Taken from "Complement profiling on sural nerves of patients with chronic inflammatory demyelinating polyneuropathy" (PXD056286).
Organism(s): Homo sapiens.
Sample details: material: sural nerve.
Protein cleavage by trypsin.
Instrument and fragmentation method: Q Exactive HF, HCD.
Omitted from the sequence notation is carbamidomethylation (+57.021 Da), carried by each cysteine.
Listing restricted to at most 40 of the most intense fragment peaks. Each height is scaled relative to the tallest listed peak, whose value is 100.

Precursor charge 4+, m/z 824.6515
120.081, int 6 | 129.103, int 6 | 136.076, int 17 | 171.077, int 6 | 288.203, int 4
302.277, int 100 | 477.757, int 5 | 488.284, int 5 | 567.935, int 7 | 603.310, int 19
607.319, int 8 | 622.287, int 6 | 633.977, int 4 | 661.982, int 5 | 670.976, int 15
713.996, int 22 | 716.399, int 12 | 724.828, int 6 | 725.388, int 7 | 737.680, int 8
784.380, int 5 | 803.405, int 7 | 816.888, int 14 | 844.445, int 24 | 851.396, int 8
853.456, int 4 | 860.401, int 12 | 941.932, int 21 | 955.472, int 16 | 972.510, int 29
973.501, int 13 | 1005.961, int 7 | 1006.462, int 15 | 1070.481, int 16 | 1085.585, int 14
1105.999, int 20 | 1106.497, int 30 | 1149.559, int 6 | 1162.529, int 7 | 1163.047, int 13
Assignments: 288.203 (y2 +LR), 488.284 (y4 +AE), 603.310 (y5 +D), 716.399 (y6 +L), 844.445 (y7 +Q), 972.510 (y8 +Q), 1085.585 (y9 +I), 724.828 (b12 2+), 816.888 (b14 2+ +IA), 860.401 (b15 2+ +S), 941.932 (b16 2+ +Y), 1005.961 (b17 2+ +Q), 670.976 (b17 3+), 1070.481 (b18 2+ +E), 713.996 (b18 3+), 1105.999 (b19 2+ +A), 737.680 (b19 3+), 1162.529 (b20 2+ +I), 955.472 (y8-NH3), 477.757 (y8-H2O 2+), 851.396 (b15-H2O 2+), 136.076 (imm Y), 1006.462 (b17 2+ M+1), 1106.497 (b19 2+ M+1)
Potential peptides:
  [Gln->pyro-Glu]-QRSELEDRHQADIASYQEAIQQLDAELR | 0.90
Formula: C138H219N43O51
Calculated monoisotopic mass: 3294.5865 Da
Precursor mass error: -2.9 ppm
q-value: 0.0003
Source protein: Neurofilament heavy polypeptide (NEFH, P12036)
Residues: 345-372
Neutral mass: 3294.577 Da